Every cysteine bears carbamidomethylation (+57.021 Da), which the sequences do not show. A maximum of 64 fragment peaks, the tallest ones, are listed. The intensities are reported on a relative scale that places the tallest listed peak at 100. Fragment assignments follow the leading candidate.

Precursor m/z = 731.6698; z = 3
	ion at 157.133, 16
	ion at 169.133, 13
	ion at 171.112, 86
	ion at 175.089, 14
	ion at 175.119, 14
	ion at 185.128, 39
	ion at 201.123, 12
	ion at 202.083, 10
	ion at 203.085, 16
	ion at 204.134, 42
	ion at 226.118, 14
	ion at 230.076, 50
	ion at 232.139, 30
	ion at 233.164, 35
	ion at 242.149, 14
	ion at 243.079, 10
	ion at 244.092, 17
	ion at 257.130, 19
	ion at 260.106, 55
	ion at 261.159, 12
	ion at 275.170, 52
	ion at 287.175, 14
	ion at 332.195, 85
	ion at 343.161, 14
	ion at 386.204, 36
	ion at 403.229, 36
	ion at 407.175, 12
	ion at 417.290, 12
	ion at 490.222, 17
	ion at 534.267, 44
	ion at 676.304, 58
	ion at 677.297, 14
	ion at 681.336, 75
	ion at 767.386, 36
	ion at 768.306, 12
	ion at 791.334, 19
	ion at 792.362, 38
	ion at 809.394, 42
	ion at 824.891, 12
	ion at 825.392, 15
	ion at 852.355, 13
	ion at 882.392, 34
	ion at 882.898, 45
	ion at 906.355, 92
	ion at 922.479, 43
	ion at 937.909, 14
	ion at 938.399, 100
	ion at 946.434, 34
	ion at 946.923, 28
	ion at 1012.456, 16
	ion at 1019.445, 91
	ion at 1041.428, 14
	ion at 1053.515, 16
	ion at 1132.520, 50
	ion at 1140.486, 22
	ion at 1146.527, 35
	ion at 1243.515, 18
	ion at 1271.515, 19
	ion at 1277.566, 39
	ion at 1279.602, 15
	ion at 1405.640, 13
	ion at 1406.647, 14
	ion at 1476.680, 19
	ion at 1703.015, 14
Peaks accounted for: no ion series assigned
Interpretation: unidentified
Measured neutral mass: 2191.988 Da

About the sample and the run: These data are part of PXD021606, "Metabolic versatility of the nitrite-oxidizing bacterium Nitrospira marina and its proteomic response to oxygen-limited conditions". The sample originates from Nitrospira marina Nb-295. Filtered fixed cells lysed in SDS buffer; tube-gel trypsin digestion with reduction/alkylation; nanoLC C18 160 min gradient on Q Exactive Orbitrap, data-dependent top 15 MS/MS, m/z 380-1580. The peptides come from proteins digested with trypsin. The instrument was Q Exactive.